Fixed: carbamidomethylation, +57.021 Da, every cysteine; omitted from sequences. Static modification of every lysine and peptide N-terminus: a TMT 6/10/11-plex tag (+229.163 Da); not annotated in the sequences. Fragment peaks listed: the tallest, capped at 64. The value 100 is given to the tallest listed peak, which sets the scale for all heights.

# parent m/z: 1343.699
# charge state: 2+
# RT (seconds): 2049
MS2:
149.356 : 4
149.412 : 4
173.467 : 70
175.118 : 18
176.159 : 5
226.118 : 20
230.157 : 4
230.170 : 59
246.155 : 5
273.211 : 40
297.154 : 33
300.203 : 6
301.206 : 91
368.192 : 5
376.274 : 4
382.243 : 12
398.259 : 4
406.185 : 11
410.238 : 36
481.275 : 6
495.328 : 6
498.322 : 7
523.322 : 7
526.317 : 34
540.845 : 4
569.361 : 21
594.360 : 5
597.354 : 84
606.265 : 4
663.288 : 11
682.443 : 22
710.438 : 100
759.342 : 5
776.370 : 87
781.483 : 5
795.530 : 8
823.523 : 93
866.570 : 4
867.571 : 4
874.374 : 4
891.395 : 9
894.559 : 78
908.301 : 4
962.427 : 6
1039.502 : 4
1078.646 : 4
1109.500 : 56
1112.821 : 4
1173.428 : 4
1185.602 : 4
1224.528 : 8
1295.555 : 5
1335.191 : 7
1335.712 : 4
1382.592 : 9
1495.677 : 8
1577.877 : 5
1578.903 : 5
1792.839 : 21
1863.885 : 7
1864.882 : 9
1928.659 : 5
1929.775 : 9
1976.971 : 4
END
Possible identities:
1. APQAIIAPSILSADFADLGAECAR, high, 99%
Chemical formula: C115[13C]4H193N30[15N]O37S
Theoretical neutral mass: 2685.3999 Da
Intensity explained: 85%
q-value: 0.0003
From protein: Ribulose-phosphate 3-epimerase (CTHT_0003090, G0RZI6)
Protein positions: 2-25
Protein's organism: Chaetomium thermophilum
Precursor neutral mass: 2685.383 Da
Order not fixed by the main ion series: P8-S9, A20-E21
Interpreted peaks: 175.118 y1; 226.118 int PQ; 230.170 cleaved tag; 246.155 y2; 273.211 a1; 297.154 int PQA; 301.206 b1; 398.259 b2; 406.185 y3; 410.238 int PQAI; 498.322 a3; 523.322 int PQAII; 526.317 b3; 569.361 a4; 594.360 int PQAIIA; 597.354 b4; 606.265 y5; 663.288 y6; 682.443 a5; 710.438 b5; 759.342 y7-NH3; 776.370 y7; 795.530 a6; 823.523 b6; 866.570 a7; 874.374 y8-NH3; 891.395 y8; 894.559 b7; 962.427 y9; 1078.646 b9; 1109.500 y10; 1224.528 y11; 1295.555 y12; 1335.191 parent-NH3++; 1382.592 y13; 1495.677 y14; 1792.839 y17; 1863.885 y18; 1864.882 y18 isotope; 1976.971 y19

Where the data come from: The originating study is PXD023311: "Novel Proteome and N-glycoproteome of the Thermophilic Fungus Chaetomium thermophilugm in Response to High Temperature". Material from Thermochaetoides thermophila was analysed. Conditions of this sample: strain: CGMCC 3.17990; material: mycelium; medium: CCM medium; time: 3 days growth; temperature: 30, 50 and 55 °C mixed in one TMT set; fraction: 6. The peptides come from proteins digested with trypsin. Spectra were recorded on Q Exactive Plus using HCD fragmentation.